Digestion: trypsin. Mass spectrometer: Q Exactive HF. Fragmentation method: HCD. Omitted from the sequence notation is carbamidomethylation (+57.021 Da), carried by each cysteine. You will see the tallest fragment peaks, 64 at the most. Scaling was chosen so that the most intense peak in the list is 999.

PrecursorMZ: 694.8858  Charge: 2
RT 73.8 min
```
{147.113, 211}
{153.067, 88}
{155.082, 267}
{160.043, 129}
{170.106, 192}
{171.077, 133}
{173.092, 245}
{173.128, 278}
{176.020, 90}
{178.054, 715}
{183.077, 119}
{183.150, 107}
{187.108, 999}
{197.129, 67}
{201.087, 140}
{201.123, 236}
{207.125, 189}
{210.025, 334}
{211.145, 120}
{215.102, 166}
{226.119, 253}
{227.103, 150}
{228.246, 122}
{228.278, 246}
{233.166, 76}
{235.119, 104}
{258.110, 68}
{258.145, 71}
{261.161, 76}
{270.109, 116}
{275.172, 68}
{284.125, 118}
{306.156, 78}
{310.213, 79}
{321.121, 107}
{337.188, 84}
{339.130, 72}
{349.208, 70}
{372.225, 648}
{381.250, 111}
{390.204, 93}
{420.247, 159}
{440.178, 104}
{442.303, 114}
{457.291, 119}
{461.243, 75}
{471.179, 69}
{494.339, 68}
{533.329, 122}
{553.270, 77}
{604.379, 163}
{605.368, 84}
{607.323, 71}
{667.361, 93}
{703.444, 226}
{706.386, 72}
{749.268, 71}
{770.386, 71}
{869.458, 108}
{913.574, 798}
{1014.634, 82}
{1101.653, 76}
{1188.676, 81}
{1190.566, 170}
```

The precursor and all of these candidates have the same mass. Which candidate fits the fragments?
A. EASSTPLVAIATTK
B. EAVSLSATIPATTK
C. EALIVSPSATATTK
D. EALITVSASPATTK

Candidate A.

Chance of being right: 99%
Fragment matches:
mz,ion
147.113,y1
173.092,a2
183.077,b2-H2O
201.087,b2
270.109,b3-H2O
310.213,int. PLV
349.208,y3
381.250,int. PLVA
420.247,y4
457.291,y9²⁺
533.329,y5
913.574,y9
1101.653,y11
1188.676,y12